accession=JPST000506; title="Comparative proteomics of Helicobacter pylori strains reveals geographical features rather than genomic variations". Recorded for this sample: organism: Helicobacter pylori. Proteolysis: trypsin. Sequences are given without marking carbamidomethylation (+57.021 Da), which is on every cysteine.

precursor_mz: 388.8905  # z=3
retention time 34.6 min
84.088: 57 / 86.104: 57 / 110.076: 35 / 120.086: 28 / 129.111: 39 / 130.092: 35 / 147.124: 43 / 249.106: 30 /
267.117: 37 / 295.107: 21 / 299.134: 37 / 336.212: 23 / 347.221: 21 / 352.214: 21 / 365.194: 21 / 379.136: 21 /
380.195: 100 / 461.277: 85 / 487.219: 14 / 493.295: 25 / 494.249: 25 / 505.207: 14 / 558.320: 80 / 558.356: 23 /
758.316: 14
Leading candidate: LEHLNPGGSIK
Estimated confidence: high
PTMs: none; Cleavages seen: 5 of 10; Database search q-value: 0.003; Measured neutral mass: 1163.650 Da; Order not shown by the fragments: L1-H3, S9-K11
Annotation:
84.088: 57 unknown / 86.104: 57 unknown / 110.076: 35 unknown / 120.086: 28 unknown / 129.111: 39 unknown / 130.092: 35 y1-NH3 / 147.124: 43 unknown / 249.106: 30 unknown /
267.117: 37 unknown / 295.107: 21 unknown / 299.134: 37 internal PGGS / 336.212: 23 unknown / 347.221: 21 y3 / 352.214: 21 unknown / 365.194: 21 internal HLN / 379.136: 21 unknown /
380.195: 100 b3 / 461.277: 85 y5 / 487.219: 14 unknown / 493.295: 25 b4 / 494.249: 25 unknown / 505.207: 14 unknown / 558.320: 80 y6 / 558.356: 23 unknown /
758.316: 14 unknown